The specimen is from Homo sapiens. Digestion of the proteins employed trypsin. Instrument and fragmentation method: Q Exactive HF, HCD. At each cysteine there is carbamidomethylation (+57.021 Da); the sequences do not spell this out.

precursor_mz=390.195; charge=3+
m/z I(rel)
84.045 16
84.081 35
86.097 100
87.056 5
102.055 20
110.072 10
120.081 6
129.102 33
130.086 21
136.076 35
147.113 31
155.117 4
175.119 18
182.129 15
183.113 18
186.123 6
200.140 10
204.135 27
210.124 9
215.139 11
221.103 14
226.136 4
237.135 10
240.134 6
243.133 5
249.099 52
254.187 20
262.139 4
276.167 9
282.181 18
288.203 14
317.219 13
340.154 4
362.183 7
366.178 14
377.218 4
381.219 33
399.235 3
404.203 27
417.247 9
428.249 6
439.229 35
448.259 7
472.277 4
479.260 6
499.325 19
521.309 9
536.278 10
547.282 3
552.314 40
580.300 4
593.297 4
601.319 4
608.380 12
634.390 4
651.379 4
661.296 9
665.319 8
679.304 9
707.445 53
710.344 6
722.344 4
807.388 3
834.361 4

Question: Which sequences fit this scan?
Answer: [-17.0265]-QHIPYREDK
Match confidence: 0.99

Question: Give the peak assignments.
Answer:
- imm L/I, 86.10
- b2, 249.10
- imm K-17, 84.08
- imm Y, 136.08
- y1-18, 129.10
- y1, 147.11
- y6^2, 404.20
- y1-17, 130.09
- imm E, 102.06
- a1, 84.05
- a2, 221.10
- imm H, 110.07
- internal PYRED, 661.30
- b3, 362.18
- y5, 710.34
- y2, 262.14
- y6, 807.39
- y4, 547.28

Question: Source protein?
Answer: Casein kinase I isoform alpha-like (CSNK1A1L, Q8N752), residues 171 to 179; it is shared, with other genes numbering 1.

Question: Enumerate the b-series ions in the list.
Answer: b2 and b3.

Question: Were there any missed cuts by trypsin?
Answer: 1 left uncut: after R6.

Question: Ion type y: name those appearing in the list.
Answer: y1, y2, y4, y5 and y6.